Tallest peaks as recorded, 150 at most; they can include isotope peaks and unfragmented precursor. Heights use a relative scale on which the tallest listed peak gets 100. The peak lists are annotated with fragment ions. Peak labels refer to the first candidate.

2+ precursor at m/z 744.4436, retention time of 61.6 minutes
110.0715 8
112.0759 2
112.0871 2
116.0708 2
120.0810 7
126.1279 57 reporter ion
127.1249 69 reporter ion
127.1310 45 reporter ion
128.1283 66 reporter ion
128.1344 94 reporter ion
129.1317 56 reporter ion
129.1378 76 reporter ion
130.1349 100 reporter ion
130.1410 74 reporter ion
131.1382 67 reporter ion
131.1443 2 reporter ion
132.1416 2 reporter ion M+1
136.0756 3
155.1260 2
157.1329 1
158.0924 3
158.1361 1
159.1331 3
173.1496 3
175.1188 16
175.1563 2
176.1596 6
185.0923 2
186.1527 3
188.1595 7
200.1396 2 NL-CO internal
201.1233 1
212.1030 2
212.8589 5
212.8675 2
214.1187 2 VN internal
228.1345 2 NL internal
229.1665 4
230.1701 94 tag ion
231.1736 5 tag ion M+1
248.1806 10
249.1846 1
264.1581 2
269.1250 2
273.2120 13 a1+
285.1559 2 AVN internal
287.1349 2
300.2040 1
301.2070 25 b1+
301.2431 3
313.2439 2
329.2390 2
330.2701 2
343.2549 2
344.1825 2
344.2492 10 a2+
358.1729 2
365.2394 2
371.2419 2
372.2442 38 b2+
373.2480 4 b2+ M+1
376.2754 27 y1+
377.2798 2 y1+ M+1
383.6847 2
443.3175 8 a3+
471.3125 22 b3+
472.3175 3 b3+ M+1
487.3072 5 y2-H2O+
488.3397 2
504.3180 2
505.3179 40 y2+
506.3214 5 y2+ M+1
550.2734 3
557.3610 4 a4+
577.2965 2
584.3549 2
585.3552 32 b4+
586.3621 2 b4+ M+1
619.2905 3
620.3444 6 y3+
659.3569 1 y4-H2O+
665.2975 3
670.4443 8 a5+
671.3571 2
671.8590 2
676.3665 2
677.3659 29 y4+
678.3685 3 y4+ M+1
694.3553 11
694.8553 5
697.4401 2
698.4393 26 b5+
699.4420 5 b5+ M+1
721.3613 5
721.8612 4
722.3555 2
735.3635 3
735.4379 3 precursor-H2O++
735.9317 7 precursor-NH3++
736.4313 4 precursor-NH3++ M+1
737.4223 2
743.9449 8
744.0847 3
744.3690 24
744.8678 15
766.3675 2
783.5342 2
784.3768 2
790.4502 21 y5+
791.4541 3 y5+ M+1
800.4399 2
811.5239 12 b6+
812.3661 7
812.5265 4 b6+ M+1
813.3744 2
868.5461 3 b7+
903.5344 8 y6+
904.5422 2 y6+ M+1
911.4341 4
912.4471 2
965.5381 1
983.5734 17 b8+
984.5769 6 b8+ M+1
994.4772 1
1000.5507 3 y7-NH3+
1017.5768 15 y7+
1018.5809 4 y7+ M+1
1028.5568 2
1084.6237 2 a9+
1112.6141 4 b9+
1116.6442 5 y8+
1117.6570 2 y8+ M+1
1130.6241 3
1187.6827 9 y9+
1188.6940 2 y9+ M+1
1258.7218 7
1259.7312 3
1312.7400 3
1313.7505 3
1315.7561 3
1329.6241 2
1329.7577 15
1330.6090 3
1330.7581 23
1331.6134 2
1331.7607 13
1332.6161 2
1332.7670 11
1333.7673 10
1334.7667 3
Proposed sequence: (tmt)-AAVNLLGDEK(tmt)
Estimated probability: 99%
PTMs: a TMT 6/10/11-plex tag on the N-terminus and a TMT 6/10/11-plex tag on K10; Precursor mass error: -2.3 ppm; Share of listed intensity explained: 78%; Backbone bonds with an ion: 9 of 9; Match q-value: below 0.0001; Protein match: Receptor expression-enhancing protein (REEP5, A0A9L0RD83); Location: 177-186; Species: Equus caballus

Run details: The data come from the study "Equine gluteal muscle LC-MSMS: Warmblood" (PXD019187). The sample was obtained from Equus caballus. Experimental condition: strain: Warmblood; material: gluteus medius muscle; mixed groups: myofibrillar myopathy and control horses in one TMT10 set; extract: RIPA buffer protein extract, tryptic peptides. Protease used: trypsin. Analysis was carried out on Q Exactive HF.